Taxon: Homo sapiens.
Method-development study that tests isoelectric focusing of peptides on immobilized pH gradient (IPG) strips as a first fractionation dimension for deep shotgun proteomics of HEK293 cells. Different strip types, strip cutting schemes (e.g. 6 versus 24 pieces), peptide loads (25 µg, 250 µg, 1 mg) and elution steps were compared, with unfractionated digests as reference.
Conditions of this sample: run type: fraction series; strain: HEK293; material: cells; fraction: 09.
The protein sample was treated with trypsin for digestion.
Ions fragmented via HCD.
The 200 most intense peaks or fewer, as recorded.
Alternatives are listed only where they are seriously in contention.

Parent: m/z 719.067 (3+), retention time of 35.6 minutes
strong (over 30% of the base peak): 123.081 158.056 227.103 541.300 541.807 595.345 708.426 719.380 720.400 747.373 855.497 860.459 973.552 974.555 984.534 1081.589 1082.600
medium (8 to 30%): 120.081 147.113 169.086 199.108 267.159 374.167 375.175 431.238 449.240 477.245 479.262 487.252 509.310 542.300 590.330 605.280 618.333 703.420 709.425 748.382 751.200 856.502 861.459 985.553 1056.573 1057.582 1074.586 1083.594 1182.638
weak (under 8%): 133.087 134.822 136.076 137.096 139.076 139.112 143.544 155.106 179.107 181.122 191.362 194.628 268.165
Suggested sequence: [Carbamyl]-NLPLHELITPEFISTFIK
Reliability: very strong
Mods: carbamylation on the N-terminus
Chemical formula: C102H159N23O28
Cleavages seen: 11 of 17
Source protein: Ribonuclease P protein subunit p40 (RPP40, O75818)
Residues: 71-88
Species: Homo sapiens
Neutral mass: 2154.179 Da
Ions assigned: 147.11: y1+; 595.35: y5+; 708.43: y6+; 855.50: y7+; 984.53: y8+; 1081.59: y9+; 541.30: y9++; 1182.64: y10+; 158.06: b1+; 618.33: b5+; 747.37: b6+; 860.46: b7+; 973.55: b8+; 1074.59: b9+; 1056.57: b9-H2O+; 1057.58: b9-NH3+; 719.38: a6+; 199.11: internal TP; 227.10: internal PE; 374.17: internal PEF; 449.24: internal FIST; 477.25: internal PLHE; 487.25: internal PEFI; 590.33: internal PLHEL; 120.08: immonium F; 709.43: y6+ 13C; 748.38: b6+ 13C; 856.50: y7+ 13C; 861.46: b7+ 13C; 974.56: b8+ 13C; 1082.60: y9+ 13C; 1083.59: y9+ 13C2